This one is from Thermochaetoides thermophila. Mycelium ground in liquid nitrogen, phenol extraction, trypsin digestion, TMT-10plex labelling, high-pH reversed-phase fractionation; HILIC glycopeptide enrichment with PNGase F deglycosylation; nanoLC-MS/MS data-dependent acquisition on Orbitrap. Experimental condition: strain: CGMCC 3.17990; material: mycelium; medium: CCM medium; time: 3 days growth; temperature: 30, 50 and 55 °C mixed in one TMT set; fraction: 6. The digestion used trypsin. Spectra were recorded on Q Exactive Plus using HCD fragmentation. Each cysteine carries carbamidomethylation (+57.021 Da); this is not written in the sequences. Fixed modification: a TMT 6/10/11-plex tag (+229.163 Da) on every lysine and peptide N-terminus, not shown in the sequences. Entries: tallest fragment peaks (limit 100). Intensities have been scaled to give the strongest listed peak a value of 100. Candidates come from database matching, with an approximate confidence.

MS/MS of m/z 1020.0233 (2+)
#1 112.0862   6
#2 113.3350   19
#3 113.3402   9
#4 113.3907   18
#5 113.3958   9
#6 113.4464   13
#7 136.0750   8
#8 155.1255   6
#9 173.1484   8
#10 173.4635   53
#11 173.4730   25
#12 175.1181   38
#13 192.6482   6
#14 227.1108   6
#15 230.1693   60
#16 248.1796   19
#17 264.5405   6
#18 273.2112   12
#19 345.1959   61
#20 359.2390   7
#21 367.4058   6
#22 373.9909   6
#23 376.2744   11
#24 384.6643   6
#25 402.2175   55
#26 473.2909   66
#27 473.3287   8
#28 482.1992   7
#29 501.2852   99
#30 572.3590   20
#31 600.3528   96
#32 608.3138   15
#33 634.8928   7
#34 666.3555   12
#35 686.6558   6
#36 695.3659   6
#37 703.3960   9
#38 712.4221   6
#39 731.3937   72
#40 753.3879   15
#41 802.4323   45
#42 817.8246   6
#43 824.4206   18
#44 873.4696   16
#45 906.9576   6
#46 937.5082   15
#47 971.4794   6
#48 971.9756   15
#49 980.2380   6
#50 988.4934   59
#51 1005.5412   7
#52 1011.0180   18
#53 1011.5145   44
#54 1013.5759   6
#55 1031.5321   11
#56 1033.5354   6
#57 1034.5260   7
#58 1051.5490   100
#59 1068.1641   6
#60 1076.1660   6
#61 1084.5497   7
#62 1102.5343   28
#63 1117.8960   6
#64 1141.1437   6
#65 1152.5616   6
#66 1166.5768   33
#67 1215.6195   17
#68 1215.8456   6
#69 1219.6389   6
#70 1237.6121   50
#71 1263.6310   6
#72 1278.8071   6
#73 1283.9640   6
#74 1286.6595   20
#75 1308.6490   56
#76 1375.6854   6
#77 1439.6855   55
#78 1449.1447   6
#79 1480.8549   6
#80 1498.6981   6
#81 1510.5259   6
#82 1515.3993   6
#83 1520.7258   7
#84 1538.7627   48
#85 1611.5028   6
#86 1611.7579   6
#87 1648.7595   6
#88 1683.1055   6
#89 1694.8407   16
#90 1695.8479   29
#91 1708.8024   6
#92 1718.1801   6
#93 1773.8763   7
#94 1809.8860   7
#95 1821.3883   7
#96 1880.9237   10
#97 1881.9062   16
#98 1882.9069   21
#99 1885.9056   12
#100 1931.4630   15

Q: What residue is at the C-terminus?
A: Residue: arginine (R).

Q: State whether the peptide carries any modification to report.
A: No, there is none to report.

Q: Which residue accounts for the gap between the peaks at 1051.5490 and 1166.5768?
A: The step is 115.0278; aspartate (D) has residue mass 115.0269 and matches it.

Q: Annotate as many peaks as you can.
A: 175.1181 y1 | 359.2390 y3 | 666.3555 y6 | 753.3879 y7 | 824.4206 y8 | 937.5082 y9 | 1051.5490 y10 | 1166.5768 y11 | 1237.6121 y12 | 1308.6490 y13 | 1439.6855 y14 | 1538.7627 y15 | 1694.8407 y17 | 345.1959 b1 | 402.2175 b2 | 501.2852 b3 | 600.3528 b4 | 731.3937 b5 | 802.4323 b6 | 873.4696 b7 | 988.4934 b8 | 1102.5343 b9 | 1215.6195 b10 | 1286.6595 b11 | 1033.5354 y10-H2O | 1034.5260 y10-NH3 | 473.2909 a3 | 572.3590 a4 | 703.3960 a5 | 1011.0180 precursor-H2O++ | 1011.5145 precursor-NH3++ | 112.0862 imm R-NH3 | 136.0750 imm Y | 230.1693 tag ion | 1695.8479 y17 isotope

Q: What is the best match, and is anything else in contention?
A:
#1 DGVVMAADNLASYGSLAR (confidence 99%)

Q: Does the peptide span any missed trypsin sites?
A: None were missed.

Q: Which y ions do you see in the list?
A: y1, y3, y6, y7, y8, y9, y10, y11, y12, y13, y14, y15 and y17.

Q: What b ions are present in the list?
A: b1, b2, b3, b4, b5, b6, b7, b8, b9, b10 and b11.